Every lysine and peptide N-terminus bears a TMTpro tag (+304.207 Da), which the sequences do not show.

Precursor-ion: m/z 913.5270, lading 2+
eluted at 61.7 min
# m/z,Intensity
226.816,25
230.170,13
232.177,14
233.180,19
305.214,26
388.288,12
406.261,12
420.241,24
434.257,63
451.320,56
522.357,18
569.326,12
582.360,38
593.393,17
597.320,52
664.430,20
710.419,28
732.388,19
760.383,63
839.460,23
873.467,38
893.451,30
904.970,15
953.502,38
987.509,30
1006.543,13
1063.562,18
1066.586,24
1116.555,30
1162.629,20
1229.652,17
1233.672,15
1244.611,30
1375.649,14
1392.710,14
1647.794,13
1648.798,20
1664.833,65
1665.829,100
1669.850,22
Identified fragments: {"y(1)": 451.32, "y(2)": 522.36, "y(3)": 593.39, "y(4)": 664.43, "b(1)": 420.24, "b(6)": 893.45, "b(7)": 1006.54, "b(8)": 1063.56, "b(9)": 1162.63, "b(10)": 1233.67, "whole tag": 305.21}
ID: DVSATDLGVAAAK [0.99]
Modified residues: only the fixed ones | Calculated monoisotopic mass: 1825.0442 Da | Mass error: -2.6 ppm | Neutral mass: 1825.039 Da | Order taken from the database: V2-D6
Probably co-isolated: EYYLNEQMK/2 at m/z 913.49, with y(2) 582.36, b(2) 597.32, y(3) 710.42, b(3) 760.38, y(4) 839.46, b(4) 873.47, y(5) 953.50, b(5) 987.51, y(6) 1066.59, b(6) 1116.56, y(7) 1229.65, b(7) 1244.61, b(8) 1375.65, y(8) 1392.71

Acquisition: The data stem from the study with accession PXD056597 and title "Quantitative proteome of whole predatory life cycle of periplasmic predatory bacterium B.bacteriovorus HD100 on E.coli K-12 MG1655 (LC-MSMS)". This sample is of Bdellovibrio bacteriovorus HD100 origin. Sample details: strain: HD100 and K-12 MG1655; material: cell pellet; genotype: wild type; medium: Ca/HEPES buffer. Protease used: trypsin. MS used: Orbitrap Fusion Lumos.